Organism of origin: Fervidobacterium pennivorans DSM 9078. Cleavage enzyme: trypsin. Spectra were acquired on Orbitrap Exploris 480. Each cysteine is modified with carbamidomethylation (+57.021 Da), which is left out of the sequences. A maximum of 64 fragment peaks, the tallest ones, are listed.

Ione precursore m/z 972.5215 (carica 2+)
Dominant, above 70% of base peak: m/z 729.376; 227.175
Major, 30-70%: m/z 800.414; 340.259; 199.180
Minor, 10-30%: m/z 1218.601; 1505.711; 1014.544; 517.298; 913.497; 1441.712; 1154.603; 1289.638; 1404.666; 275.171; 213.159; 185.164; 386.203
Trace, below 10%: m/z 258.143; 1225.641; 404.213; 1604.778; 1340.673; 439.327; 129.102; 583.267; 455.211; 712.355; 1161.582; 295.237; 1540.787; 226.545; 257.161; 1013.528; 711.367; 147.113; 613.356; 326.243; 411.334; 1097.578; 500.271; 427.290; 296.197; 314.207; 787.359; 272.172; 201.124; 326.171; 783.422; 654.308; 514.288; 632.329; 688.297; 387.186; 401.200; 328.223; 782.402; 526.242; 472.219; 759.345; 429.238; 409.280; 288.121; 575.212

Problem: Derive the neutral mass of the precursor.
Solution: 1943.028 Da, from (m/z − 1.00728) × 2.

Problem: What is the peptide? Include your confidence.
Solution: LLIVTDAGM(+15.99)TIAPDLEQK (prob. 99%)

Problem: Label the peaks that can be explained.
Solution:
y1-18	129.102
y1	147.113
int. IV-28	185.164
a2	199.180
int. VT	201.124
int. IV	213.159
b2	227.175
y2-18	257.161
y2-17	258.143
y2	275.171
int. TDA	288.121
int. IVT-18	296.197
int. IVT	314.207
int. PDL	326.171
int. LIV	326.243
b3	340.259
y3-18	386.203
y3-17	387.186
y3	404.213
a4	411.334
int. LIVT	427.290
b4	439.327
int. PDLE	455.211
y4-17	500.271
y4	517.298
int. PDLEQ	583.267
y5	632.329
y6-18	711.367
y6-17	712.355
y6	729.376
y7-18	782.402
y7	800.414
y8	913.497
b10-18	1013.528
y9	1014.544
y10-64	1097.578
y11-64	1154.603
y10	1161.582
y11	1218.601
y12-64	1225.641
y12	1289.638
y13-64	1340.673
y13	1404.666
y14-64	1441.712
y14	1505.711
y15-64	1540.787
y15	1604.778

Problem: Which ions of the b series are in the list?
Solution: b2, b3 and b4.